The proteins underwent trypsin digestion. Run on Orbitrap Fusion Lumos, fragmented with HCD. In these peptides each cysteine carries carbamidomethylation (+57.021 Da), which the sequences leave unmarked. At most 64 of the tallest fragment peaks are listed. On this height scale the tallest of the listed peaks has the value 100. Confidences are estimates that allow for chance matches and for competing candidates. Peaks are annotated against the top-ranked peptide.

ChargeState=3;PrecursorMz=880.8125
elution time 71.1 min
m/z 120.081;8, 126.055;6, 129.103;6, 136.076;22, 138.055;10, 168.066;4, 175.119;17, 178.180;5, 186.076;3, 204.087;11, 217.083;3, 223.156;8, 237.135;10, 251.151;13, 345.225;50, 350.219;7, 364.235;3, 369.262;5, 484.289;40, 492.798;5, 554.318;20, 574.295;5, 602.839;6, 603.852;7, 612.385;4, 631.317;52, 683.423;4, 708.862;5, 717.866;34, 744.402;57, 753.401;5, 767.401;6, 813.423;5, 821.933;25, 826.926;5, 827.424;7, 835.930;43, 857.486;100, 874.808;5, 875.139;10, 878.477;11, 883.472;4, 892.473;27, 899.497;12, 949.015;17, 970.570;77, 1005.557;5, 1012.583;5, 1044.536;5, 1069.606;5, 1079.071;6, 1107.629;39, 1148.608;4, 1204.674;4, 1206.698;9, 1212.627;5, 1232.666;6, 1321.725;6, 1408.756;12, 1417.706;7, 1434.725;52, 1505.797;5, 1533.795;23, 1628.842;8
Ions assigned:
- 175.12: y1 +R
- 345.23: y3 +GL
- 574.30: y5 +ND
- 631.32: y6 +G
- 744.40: y7 +L
- 857.49: y8 +L
- 970.57: y9 +L
- 1107.63: y10 +H
- 554.32: y10^2
- 1206.70: y11 +V
- 603.85: y11^2
- 1321.73: y12 +D
- 1408.76: y13 +S
- 1628.84: y15 +GY
- 1079.07: y20^2
- 369.26: b3 +RIV
- 484.29: b4 +D
- 612.39: b5 +K
- 683.42: b6 +A
- 899.50: b8 +SE
- 1012.58: b9 +L
- 1069.61: b10 +G
- 1232.67: b11 +Y
- 1434.73: b13 +SD
- 717.87: b13^2
- 1533.80: b14 +V
- 767.40: b14^2
- 835.93: b15^2 +H
- 892.47: b16^2 +L
- 949.02: b17^2 +L
- 1005.56: b18^2 +L
- 1148.61: b21^2 +GND
- 1417.71: b13-NH3
- 708.86: b13-H2O^2
- 826.93: b15-H2O^2
- 827.42: b15-NH3^2
- 883.47: b16-H2O^2
- 1204.67: a11
- 1505.80: a14
- 874.81: parent-H2O^3
- 875.14: parent-NH3^3
- 217.08: internal SE
- 223.16: internal HL-CO
- 237.14: internal VH
- 251.15: internal HL
- 350.22: internal VHL
- 364.24: internal HLL
- 136.08: imm. Y
Assignment: RIVDKASELGYSDVHLLLGNDGLR
Reliability: 0.99
Alternative assignments: none found
PTMs: none
Chemical formula: C115H190N34O37
Theoretical neutral mass: 2639.4031 Da
Bonds covered: 18 of 23
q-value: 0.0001
Residues the ladder does not order: R1-V3, S7-E8, N20-D21, G22-L23